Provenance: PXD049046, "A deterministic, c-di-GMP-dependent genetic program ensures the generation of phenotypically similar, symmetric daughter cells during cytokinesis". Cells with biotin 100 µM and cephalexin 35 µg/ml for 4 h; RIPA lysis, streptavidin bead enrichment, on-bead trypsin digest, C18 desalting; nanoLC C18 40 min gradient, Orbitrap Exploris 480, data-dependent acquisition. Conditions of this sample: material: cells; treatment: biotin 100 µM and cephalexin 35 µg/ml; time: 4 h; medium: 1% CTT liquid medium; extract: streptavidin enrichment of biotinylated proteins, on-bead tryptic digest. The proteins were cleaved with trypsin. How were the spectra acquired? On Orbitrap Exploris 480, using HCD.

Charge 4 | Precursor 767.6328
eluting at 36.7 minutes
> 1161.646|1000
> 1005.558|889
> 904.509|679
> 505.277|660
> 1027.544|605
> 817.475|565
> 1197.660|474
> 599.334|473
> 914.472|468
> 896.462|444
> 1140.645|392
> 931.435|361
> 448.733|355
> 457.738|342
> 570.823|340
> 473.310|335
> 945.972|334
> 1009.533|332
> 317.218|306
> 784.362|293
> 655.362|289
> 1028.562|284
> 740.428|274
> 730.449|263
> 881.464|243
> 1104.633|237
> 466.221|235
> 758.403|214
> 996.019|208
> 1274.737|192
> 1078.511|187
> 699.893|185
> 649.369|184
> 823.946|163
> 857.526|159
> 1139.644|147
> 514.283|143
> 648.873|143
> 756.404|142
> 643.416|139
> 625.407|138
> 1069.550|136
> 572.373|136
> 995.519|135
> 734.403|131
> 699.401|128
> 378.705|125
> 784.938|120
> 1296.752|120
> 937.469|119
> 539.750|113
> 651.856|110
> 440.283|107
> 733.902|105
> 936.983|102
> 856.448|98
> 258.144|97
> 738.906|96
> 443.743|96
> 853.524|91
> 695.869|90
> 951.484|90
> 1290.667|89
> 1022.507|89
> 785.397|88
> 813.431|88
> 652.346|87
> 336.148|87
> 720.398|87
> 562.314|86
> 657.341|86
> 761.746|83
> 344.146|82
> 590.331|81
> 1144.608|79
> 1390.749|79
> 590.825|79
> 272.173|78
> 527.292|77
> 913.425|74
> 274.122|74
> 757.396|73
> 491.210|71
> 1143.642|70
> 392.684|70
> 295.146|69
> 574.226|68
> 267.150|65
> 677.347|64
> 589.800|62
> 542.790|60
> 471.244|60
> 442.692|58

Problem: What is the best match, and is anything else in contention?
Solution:
#1 IC(cam)QDGPLFFVEDLGSSYGTQIN(deam)GKPVPK (0.98)

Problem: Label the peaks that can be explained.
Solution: b2+ 274.122, y4+ 440.283, b5+ 574.226, y6+ 625.407, y12++ 651.856, y7+ 740.428, y15-H2O++ 758.403, b7+ 784.362, y16++ 823.946, y8+ 853.524, y17++ 881.464, b8-H2O+ 913.425, b8+ 931.435, y18-H2O++ 936.983, y18-NH3++ 937.469, y18++ 945.972, y19++ 995.519, y19++ iso1 996.019, b9+ 1078.511, y11+ 1139.644

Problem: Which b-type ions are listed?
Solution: b2, b5, b7, b8 and b9.

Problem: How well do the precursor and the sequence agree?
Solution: The theoretical value, m/z 767.6325, yields a relative error of +0.4 ppm.

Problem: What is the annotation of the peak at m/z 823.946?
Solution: The peak at m/z 823.946 belongs to y16++, i.e. the last 16 residues (LGSSYGTQINGKPVPK), charge 2+.